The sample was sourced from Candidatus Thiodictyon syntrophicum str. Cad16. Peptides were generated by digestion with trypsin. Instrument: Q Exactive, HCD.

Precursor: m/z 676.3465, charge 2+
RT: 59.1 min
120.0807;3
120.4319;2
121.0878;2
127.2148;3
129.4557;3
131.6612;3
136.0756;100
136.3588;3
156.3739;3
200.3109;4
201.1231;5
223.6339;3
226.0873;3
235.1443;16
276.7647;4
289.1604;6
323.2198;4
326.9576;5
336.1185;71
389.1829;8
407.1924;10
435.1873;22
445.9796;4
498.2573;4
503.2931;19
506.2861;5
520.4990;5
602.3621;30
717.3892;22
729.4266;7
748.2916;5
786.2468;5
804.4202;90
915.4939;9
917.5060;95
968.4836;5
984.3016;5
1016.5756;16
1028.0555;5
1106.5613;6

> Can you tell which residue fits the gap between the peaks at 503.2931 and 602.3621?
Subtraction gives 99.0690, which matches the residue mass of valine (V) (99.0684).

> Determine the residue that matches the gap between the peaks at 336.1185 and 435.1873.
The difference is 99.0688, which corresponds to valine (V), residue mass 99.0684.

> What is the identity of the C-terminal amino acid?
Arginine, R.

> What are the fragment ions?
289.1604: y(2) +NR; 503.2931: y(4) +TL; 602.3621: y(5) +V; 717.3892: y(6) +D; 804.4202: y(7) +S; 917.5060: y(8) +I; 1016.5756: y(9) +V; 336.1185: b(3) +GDY; 435.1873: b(4) +V; 407.1924: a(4); 201.1231: internal-IS; 136.0756: imm(Y)

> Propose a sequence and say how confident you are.
1. GDYVISDVTLNR [very strong, 99%]

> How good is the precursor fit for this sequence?
The calculated m/z equals 676.3462; accordingly, the error equals +0.4 ppm.

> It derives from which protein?
Cytochrome b (THSYN_11675, A0A2K8U7M7), residues 179 to 190.

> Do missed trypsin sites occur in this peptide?
There are none.